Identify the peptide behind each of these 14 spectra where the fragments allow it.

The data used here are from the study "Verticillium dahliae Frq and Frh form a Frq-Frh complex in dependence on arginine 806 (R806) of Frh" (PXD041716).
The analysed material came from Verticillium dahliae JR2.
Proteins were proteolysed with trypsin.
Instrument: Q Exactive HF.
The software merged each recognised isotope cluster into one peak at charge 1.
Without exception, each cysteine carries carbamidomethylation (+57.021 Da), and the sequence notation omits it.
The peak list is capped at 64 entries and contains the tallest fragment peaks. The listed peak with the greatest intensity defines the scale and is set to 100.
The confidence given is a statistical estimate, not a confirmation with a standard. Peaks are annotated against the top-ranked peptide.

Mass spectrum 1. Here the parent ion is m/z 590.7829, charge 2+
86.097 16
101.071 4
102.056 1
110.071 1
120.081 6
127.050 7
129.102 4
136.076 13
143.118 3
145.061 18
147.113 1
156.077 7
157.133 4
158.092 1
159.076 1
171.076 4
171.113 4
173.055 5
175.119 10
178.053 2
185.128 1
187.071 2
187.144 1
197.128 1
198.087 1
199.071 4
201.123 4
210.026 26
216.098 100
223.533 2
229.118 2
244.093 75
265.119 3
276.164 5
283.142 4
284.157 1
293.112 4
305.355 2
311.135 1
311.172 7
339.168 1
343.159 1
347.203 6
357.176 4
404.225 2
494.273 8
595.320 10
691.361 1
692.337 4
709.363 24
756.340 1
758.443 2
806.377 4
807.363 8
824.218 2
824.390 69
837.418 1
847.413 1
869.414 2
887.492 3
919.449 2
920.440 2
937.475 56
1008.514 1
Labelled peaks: none made
Best candidate: unidentified

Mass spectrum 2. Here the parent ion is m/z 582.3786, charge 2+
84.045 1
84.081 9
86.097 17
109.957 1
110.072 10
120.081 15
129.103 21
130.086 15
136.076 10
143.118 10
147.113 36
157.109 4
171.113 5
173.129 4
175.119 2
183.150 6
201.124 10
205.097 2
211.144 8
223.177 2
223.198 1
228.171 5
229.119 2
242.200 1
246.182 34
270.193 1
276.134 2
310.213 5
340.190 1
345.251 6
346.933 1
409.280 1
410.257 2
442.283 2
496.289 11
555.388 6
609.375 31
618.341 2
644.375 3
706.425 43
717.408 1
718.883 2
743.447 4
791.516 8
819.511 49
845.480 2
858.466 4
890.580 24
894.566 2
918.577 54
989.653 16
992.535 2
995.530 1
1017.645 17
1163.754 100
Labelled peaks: y(1) +K (147.113), y(2) +V (246.182), y(8) (894.566), b(2) +LR (270.193), b(8) (918.577), b(9) +V (1017.645), y(1)-H2O (129.103), y(1)-NH3 (130.086), y(2)-H2O (228.171), a(2) (242.200), a(8) (890.580), a(9) (989.653), precursor (1163.754), VLP internal (310.213), immonium E-H2O (84.045), immonium K-NH3 (84.081), immonium L/I (86.097)
Best candidate: LRVLPPEIVK, 40%

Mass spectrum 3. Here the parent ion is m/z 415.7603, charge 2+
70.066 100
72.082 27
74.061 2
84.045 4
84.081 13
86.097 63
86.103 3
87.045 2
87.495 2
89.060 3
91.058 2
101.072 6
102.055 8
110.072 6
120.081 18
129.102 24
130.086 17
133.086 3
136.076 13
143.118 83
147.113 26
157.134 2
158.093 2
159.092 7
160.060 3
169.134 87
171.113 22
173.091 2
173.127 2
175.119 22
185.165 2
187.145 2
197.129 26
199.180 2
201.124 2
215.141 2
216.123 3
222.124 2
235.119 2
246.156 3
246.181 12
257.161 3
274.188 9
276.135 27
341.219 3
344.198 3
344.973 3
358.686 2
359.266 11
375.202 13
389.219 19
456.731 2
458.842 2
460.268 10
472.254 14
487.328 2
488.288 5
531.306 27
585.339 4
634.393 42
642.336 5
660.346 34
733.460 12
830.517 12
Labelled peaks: none made
Best candidate: no peptide assigned

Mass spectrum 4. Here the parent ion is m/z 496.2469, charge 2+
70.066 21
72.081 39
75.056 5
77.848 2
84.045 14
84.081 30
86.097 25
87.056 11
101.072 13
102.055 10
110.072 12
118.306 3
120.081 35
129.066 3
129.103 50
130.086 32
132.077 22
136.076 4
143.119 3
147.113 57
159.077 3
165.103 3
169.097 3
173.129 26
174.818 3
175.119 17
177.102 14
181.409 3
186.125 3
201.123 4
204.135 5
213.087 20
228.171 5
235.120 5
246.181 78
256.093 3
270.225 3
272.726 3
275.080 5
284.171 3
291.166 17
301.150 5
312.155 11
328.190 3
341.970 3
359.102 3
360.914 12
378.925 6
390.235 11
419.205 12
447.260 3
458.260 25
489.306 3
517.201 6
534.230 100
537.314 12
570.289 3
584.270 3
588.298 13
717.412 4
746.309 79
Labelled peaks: y(1) +K (147.113), y(2) +V (246.181), y(4) +PD (458.260), b(3) +RFD (419.205), b(4) +D (534.230), b(6) +PD (746.309), y(1)-H2O (129.103), y(1)-NH3 (130.086), y(2)-H2O (228.171), b(4)-NH3 (517.201), DP internal (213.087), PDV internal (312.155), immonium P (70.066), immonium V (72.081), immonium K-NH3 (84.081), immonium F (120.081)
Best candidate: RFDDPDVK, 60%

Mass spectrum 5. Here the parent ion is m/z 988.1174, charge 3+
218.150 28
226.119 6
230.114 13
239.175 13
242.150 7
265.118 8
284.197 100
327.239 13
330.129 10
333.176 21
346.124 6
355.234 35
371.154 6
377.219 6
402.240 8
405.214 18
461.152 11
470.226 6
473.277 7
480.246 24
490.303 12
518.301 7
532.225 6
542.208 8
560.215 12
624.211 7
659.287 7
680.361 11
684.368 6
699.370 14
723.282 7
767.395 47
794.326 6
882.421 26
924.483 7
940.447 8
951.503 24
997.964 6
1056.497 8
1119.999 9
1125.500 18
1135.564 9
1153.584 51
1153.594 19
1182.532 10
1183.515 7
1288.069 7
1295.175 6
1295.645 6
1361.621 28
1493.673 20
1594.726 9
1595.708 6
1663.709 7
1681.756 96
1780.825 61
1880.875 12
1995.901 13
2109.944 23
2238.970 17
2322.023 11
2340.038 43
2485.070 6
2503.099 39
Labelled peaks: none made
Best candidate: none found

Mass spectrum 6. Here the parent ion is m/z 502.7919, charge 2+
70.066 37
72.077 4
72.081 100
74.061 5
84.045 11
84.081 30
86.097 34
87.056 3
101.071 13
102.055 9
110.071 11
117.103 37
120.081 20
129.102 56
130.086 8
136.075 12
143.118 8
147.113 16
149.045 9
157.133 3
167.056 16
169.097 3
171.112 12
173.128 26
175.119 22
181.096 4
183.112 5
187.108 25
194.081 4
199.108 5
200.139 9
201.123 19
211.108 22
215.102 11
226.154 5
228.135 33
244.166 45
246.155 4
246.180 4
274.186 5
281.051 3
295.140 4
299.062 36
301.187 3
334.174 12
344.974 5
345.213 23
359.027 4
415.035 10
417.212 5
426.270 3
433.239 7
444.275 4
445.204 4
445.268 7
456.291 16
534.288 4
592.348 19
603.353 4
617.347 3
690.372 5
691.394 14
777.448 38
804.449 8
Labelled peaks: y(1) +K (147.113), y(2) +P (244.166), y(3) +T (345.213), y(7) (777.448), b(2) +VQ (228.135), y(1)-H2O (129.102), y(1)-NH3 (130.086), y(2)-H2O (226.154), y(4)-H2O (426.270), b(2)-NH3 (211.108), b(4)-NH3 (445.204), a(2) (200.139), SFV internal (334.174), immonium P (70.066), immonium V (72.081), immonium T (74.061), immonium Q-NH3 (84.045), immonium K-NH3 (84.081), immonium Q (101.071), immonium F (120.081)
Best candidate: VQSFVVTPK, 80%

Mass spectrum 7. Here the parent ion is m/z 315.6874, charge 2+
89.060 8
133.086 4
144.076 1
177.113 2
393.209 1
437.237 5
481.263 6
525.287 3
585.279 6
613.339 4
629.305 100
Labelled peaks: none made
Best candidate: unknown

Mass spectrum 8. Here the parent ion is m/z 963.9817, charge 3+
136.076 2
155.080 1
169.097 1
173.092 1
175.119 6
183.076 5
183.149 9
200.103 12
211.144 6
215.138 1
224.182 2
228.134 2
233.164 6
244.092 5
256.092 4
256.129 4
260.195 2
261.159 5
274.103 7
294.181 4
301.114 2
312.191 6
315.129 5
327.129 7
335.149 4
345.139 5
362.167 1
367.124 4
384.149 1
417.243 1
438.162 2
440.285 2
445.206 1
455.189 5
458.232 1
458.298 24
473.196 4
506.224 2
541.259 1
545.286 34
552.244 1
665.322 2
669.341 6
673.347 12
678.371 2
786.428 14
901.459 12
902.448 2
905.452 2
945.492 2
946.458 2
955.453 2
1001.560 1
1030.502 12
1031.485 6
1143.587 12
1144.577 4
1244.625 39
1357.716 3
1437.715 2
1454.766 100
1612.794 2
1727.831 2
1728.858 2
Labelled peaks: none made
Best candidate: unassigned

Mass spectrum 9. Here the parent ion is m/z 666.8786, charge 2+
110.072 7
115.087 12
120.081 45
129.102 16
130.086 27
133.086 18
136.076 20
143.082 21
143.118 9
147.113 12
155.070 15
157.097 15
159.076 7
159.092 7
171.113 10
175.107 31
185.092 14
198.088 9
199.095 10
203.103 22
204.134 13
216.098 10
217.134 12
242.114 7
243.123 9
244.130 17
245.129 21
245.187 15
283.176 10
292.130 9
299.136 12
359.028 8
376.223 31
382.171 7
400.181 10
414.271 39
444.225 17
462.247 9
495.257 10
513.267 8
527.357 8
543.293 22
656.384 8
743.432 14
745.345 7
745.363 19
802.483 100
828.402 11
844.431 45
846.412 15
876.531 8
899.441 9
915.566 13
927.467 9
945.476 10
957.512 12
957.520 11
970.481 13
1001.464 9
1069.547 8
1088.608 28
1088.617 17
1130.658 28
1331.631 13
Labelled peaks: none made
Best candidate: no reliable match

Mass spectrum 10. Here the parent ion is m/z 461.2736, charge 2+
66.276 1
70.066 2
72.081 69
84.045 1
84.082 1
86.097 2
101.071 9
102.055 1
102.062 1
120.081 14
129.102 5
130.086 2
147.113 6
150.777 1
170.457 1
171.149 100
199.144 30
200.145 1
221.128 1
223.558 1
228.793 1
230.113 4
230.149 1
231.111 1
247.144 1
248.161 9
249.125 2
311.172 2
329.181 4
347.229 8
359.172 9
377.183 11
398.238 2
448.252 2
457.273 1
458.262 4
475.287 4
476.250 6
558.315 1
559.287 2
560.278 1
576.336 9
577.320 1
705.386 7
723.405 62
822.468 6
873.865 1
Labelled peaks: y(1) +K (147.113), y(3) +SI (347.229), y(7) (723.405), y(8) +V (822.468), b(2) +VV (199.144), y(1)-H2O (129.102), y(1)-NH3 (130.086), a(2) (171.149), VGGY internal (377.183), immonium V (72.081), immonium K-NH3 (84.082), immonium L/I (86.097)
Best candidate: VVVGGYSIK, 50%

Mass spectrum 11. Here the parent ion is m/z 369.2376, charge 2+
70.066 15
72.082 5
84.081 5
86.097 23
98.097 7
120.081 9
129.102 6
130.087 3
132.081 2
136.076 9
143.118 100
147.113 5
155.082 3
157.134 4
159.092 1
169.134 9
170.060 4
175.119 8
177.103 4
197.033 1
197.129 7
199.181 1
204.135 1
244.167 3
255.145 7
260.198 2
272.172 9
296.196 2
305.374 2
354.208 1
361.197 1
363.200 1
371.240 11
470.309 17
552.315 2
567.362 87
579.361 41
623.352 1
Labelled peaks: y(1) +R (175.119), y(2) +P (272.172), y(3) +V (371.240), y(4) +V (470.309), y(5) +P (567.362), y(2)-NH3 (255.145), a(2) (143.118), PV-CO internal (169.134), PV internal (197.129), PVV internal (296.196), immonium P (70.066), immonium V (72.082), immonium L/I (86.097)
Best candidate: GIPVVPR, 90%

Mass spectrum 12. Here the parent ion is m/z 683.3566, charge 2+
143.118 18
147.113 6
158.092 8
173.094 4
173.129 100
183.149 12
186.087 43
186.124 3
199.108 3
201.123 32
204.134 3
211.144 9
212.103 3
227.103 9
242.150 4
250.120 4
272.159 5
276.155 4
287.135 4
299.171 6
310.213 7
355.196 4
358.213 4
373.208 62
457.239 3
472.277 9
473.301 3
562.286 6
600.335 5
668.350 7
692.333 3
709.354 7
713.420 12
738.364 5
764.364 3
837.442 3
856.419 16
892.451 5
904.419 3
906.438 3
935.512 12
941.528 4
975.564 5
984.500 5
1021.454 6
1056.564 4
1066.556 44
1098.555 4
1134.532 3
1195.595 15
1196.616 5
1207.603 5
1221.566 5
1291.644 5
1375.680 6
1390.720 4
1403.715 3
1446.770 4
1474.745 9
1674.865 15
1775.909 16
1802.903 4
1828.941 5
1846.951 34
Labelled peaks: none made
Best candidate: unidentified

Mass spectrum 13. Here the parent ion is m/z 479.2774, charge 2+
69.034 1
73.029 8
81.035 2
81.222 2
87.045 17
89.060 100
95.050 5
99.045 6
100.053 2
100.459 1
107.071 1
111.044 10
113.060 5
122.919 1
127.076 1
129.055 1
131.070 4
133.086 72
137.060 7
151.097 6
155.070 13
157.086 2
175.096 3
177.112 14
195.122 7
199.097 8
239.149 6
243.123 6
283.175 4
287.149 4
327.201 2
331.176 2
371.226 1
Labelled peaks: none made
Best candidate: not identified

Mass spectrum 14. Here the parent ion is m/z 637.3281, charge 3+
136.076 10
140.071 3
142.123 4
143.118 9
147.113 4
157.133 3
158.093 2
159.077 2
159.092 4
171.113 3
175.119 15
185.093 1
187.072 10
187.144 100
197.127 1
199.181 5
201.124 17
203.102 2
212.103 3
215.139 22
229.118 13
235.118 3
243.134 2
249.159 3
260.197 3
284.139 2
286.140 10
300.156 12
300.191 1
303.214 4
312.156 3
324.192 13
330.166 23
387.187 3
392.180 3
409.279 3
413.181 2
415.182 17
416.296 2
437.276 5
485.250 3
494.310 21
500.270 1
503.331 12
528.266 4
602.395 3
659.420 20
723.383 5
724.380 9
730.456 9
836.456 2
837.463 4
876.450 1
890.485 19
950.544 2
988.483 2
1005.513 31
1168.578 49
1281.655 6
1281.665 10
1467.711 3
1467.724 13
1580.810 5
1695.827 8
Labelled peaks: none made
Best candidate: unidentified